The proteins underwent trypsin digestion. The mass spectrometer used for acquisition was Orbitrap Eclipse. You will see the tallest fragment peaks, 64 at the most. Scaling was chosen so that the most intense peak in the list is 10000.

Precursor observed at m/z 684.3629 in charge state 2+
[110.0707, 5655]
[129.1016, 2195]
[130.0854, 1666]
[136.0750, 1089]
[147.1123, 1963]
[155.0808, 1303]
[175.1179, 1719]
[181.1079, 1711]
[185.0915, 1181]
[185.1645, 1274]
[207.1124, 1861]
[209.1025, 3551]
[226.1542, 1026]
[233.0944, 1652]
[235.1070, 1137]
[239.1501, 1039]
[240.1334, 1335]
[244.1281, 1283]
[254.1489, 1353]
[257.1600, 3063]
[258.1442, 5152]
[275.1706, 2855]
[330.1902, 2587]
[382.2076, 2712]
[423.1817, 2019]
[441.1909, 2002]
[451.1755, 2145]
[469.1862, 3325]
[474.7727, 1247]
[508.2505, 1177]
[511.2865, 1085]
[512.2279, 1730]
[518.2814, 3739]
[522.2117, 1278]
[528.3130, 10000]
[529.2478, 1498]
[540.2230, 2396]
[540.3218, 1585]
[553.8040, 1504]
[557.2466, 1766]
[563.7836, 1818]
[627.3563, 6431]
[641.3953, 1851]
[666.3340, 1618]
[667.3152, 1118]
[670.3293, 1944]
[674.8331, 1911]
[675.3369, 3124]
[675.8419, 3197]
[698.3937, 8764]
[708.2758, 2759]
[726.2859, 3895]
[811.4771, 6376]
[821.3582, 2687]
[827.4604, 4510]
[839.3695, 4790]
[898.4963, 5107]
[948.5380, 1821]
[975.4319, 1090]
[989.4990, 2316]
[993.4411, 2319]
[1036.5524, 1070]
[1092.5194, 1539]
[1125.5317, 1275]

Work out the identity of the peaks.
698.3937 y6 | 627.3563 y5 | 811.4771 y7 | 110.0707 H immonium | 675.8419 prec-NH3(2+) | 540.2230 b5-NH3 | 670.3293 b6 | 207.1124 a2 | 948.5380 y8 | 557.2466 b5 | 175.1179 y1 | 529.2478 a5 | 474.7727 y8(2+) | 235.1070 b2 | 136.0750 Y immonium

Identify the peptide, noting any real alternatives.
1) AYANHLAPQNIR, 99%
Probable co-eluting peptide: EMAHAGELPGVQK, 2+, precursor 683.84. Ions: 147.1123 y1 | 275.1706 y2 | 469.1862 b4 | 528.3130 y5 | 641.3953 y6 | 726.2859 b7 | 827.4604 y8 | 839.3695 b8 | 898.4963 y9 | 993.4411 b10 | 1092.5194 b11